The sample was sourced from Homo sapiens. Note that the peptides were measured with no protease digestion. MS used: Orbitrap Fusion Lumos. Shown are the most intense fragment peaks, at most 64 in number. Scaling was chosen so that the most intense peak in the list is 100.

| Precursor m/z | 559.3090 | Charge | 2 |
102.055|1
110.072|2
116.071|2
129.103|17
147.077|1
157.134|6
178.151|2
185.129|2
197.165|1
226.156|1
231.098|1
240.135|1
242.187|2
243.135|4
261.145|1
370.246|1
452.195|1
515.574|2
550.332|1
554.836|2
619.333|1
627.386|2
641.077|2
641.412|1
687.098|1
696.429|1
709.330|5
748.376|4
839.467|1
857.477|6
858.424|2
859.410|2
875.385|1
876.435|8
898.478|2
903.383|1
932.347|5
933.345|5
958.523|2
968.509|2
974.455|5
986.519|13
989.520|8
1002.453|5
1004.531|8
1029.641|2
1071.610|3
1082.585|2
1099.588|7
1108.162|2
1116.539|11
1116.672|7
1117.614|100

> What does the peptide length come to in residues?
Its length is 9 residues.

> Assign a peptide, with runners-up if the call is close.
KLQEKTEEL (very high, 99%)

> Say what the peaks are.
102.055  E immonium
242.187  b2
243.135  y2-H2O
261.145  y2
370.246  b3
619.333  y5
627.386  b5
748.376  y6
839.467  b7-H2O
857.477  b7
858.424  y7-H2O
859.410  y7-NH3
876.435  y7
958.523  a8
968.509  b8-H2O
986.519  b8
989.520  y8
1117.614  precursor

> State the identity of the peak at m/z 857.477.
The annotation at m/z 857.477 is b7, which stands for the first 7 residues (KLQEKTE), charge 1+.

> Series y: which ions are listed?
y2, y5, y6, y7 and y8.

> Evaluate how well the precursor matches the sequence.
Since the calculated m/z is 559.3086, the error works out to +0.7 ppm.